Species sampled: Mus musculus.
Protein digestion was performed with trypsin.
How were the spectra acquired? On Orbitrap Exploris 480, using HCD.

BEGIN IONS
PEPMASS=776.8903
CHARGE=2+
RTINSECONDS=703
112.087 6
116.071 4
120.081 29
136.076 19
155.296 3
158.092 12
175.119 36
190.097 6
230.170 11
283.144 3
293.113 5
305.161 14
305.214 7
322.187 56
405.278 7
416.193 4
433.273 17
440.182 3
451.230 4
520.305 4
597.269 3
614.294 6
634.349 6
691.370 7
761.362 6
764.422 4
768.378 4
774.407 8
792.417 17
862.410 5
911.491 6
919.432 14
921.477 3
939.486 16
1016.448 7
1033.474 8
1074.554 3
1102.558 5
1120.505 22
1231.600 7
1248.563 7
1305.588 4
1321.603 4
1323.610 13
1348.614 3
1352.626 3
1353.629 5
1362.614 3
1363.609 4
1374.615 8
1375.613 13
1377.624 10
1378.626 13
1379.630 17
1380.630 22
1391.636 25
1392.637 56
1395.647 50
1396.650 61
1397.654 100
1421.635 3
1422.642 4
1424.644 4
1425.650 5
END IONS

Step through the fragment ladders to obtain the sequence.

With a charge of 2+, the precursor at m/z 776.8903 amounts to 1551.766 Da as a neutral molecule.

Here is the y series, read from the C-terminus and starting from water plus a proton (19.018):
y1 175.119: +156.101 = R
y2 322.187: +147.068 = F
y3 451.230: +129.043 = E
y4 614.294: +163.064 = Y
y5 761.362: +147.068 = F
y6 862.410: +101.048 = T
y7 919.432: +57.022 = G
y8 1033.474: +114.042 = N
y9 1120.505: +87.031 = S
From the final y ion to the whole peptide (MH+): 432.27 = Q with the terminal +304.21

b series, read from the N-terminus, starting from a proton (1.007):
b1 433.273: +432.266 = Q with the terminal +304.21
b2 520.305: +87.032 = S
b3 634.349: +114.044 = N
b4 691.370: +57.021 = G
b5 792.417: +101.047 = T
b6 939.486: +147.069 = F
b7 1102.558: +163.072 = Y
b8 1231.600: +129.042 = E
Remaining mass between the last b ion and MH+ - H2O: 303.16 = a gap that could be F + R

Matched peptide: (tmtpro)-QSNGTFYEFR. Calculated mass: 1551.764 Da.

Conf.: secure
Fragment ions:
y1: 175.119
y2: 322.187
y3: 451.230
y4: 614.294
y5: 761.362
y6: 862.410
y7: 919.432
y8: 1033.474
y9: 1120.505
b1: 433.273
b2: 520.305
b3: 634.349
b4: 691.370
b5: 792.417
b6: 939.486
b7: 1102.558
b8: 1231.600
y1-NH3: 158.092
y2-NH3: 305.161
y4-NH3: 597.269
y8-NH3: 1016.448
b5-H2O: 774.407
b6-H2O: 921.477
a1: 405.278
a5: 764.422
a6: 911.491
a7: 1074.554
p-NH3²⁺: 768.378
internal-YE: 293.113
internal-FYE: 440.182
R-NH3 immonium: 112.087
F immonium: 120.081
Y immonium: 136.076
cleaved tag: 305.214